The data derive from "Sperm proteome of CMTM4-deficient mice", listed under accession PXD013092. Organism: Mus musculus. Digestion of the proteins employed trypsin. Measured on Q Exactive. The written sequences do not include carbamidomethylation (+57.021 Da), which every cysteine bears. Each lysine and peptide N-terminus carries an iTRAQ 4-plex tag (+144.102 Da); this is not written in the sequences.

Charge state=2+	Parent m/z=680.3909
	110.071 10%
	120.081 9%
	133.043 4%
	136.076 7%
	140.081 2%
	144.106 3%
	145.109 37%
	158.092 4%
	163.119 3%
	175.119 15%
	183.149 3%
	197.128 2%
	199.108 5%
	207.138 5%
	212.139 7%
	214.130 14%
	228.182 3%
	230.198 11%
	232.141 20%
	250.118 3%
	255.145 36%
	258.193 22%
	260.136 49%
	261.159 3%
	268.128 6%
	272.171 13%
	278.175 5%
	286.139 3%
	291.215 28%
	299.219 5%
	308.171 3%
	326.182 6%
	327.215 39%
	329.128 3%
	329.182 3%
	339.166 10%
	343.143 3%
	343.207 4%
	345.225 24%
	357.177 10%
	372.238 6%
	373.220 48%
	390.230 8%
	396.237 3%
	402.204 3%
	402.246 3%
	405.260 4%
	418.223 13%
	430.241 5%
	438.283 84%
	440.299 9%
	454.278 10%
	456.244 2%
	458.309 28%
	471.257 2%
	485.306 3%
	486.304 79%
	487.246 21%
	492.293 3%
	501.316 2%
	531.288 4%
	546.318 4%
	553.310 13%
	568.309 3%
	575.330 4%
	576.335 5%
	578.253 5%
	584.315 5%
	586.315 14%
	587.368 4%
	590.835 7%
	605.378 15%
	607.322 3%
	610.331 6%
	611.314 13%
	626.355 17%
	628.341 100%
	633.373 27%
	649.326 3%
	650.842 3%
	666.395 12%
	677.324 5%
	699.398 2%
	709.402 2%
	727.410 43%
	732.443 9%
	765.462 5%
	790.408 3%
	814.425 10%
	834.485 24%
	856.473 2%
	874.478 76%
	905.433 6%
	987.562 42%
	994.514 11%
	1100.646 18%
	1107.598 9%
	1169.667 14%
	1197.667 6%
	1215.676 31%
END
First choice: S(fo)ILFVPTSAPR
Probability: 90%
Elemental formula: C60[13C]3H102N15[15N]O17 | Monoisotopic mass: 1358.7680 Da | Mass error: -0.5 ppm | Cleavages seen: 10 of 10 | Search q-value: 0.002 | Protein match: Endoplasmin (Hsp90b1, P08113) | Protein positions: 385-395 | Species: Mus musculus | Neutral mass: 1358.767 Da | Residues the ladder does not order: none
Peak identities: imm. F = 120.08; intact tag = 145.11; y1-NH3 = 158.09; y1 = 175.12; internal VP = 197.13; internal PT = 199.11; a1 = 232.14; y2-NH3 = 255.15; b1 = 260.14; internal LF = 261.16; internal PTS-H2O = 268.13; y2 = 272.17; internal PTS = 286.14; y3-NH3 = 326.18; y3 = 343.21; a2 = 345.23; internal PTSA = 357.18; b2 = 373.22; y4 = 430.24; a3 = 458.31; b3 = 486.30; y5 = 531.29; a4 = 605.38; y6-H2O = 610.33; y6-NH3 = 611.31; y6 = 628.34; b4 = 633.37; y7-H2O = 709.40; y7 = 727.41; b5 = 732.44; y8-H2O = 856.47; y8 = 874.48; y9 = 987.56; y10 = 1100.65